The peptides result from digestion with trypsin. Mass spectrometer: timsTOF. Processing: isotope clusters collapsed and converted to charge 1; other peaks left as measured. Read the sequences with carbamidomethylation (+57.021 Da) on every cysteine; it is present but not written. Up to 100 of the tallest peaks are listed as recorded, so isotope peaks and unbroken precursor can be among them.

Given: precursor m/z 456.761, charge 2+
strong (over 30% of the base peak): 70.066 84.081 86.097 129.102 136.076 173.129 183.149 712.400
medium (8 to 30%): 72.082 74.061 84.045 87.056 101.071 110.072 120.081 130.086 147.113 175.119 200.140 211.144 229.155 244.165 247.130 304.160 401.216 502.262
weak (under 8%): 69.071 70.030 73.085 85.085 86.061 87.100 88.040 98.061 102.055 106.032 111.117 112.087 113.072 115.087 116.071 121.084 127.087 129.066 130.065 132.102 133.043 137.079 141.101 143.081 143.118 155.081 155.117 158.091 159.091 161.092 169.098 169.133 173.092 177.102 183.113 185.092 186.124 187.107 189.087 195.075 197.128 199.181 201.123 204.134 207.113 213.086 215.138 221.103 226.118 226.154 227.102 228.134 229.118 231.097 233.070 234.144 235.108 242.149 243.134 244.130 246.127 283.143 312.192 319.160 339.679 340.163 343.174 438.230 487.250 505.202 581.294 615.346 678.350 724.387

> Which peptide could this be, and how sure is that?
SIPITPER 99%

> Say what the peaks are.
175.12  y1
304.16  y2
401.22  y3
502.26  y4
615.35  y5
712.40  y6
201.12  b2
158.09  y1-NH3
183.11  b2-H2O
173.13  a2
312.19  int PIT
70.07  immonium P
74.06  immonium T
84.05  immonium E-H2O
86.10  immonium L/I
102.06  immonium E
112.09  immonium R-NH3
87.10  immonium L/I 13C

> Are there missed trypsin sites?
None present.

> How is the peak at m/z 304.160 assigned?
The ion y2 gives the peak at m/z 304.160; it corresponds to the last 2 residues (ER), charge 1+.